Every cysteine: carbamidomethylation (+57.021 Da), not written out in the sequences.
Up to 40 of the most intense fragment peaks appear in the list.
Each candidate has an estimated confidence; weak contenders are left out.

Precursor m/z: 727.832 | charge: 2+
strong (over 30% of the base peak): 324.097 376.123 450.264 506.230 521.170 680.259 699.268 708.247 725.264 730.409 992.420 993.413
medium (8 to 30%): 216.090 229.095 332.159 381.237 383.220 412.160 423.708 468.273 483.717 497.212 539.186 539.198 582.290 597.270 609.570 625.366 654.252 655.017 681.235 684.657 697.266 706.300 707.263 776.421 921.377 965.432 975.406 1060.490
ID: YCNTWPVAISML
Certainty: very likely
Also possible: nothing close
Modifications: only the fixed ones | Bond coverage: 5 of 11 | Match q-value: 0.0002 | Precursor neutral mass: 1453.649 Da | Specificity: one end was not made by the enzyme | Residues the ladder does not order: Y1-C2, N3-T4, P6-V7, I9-L12
Peak assignments: {"b2": 324.097, "y3-H2O": 332.159, "int(CNT)": 376.123, "int(PVAIS)": 468.273, "b4-H2O": 521.170, "b4": 539.186, "a5": 697.266, "b5": 725.264, "y7": 730.409, "b7": 921.377, "b8": 992.420}

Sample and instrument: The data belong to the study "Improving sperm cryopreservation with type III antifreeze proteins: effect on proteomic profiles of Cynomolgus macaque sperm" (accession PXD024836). Conditions of this sample: organism: Macaca fascicularis; material: sperm. Proteolysis: trypsin. Instrument = timsTOF Pro.